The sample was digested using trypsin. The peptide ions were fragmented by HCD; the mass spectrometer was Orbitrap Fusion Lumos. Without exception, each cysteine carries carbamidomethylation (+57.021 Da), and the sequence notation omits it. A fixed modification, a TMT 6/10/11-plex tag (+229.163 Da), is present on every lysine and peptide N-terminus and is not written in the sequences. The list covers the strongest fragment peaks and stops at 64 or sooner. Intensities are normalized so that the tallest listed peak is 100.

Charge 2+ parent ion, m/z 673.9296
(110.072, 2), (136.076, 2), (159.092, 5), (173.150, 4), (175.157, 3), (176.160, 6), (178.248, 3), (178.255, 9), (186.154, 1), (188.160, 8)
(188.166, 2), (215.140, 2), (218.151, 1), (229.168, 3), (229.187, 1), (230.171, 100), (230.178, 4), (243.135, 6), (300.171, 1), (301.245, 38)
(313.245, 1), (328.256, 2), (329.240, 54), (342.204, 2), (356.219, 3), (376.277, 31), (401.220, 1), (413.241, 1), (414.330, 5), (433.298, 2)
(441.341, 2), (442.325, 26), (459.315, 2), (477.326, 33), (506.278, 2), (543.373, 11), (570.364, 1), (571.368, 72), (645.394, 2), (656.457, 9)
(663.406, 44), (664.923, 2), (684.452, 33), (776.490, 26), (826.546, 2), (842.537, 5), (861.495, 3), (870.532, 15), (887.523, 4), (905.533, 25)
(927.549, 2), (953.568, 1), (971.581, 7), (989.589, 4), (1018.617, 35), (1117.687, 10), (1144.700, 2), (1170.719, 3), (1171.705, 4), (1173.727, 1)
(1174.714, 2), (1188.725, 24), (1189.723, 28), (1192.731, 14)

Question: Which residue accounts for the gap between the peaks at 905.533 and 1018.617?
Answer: The gap equals 113.084 and corresponds to leucine or isoleucine (L/I), which has a residue mass of 113.084.

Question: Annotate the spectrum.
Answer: {"y1": 376.277, "y2": 477.326, "y3": 663.406, "y4": 776.490, "y5": 905.533, "y6": 1018.617, "b1": 329.240, "b2": 442.325, "b3": 571.368, "b4": 684.452, "b5": 870.532, "b6": 971.581, "y2-H2O": 459.315, "y3-H2O": 645.394, "y5-H2O": 887.523, "b6-H2O": 953.568, "a1": 301.245, "a2": 414.330, "a3": 543.373, "a4": 656.457, "a5": 842.537, "precursor-H2O++": 664.923, "internal IE-CO": 215.140, "internal IE": 243.135, "internal IW": 300.171, "internal IEI": 356.219, "internal IWT": 401.220, "immonium W": 159.092, "whole tag": 230.171}

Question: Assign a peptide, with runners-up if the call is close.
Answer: VIEIWTK (0.99)

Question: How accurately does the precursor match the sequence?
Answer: The calculated m/z is 673.9260, so the error is +5.3 ppm.

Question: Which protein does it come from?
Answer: DNA-directed RNA polymerase subunit beta' (rpoC, B8G1V9), residues 657 to 663.

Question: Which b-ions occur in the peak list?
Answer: b1, b2, b3, b4, b5 and b6.

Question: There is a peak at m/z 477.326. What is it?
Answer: What appears at m/z 477.326 is y2, namely the last 2 residues (TK), charge 1+.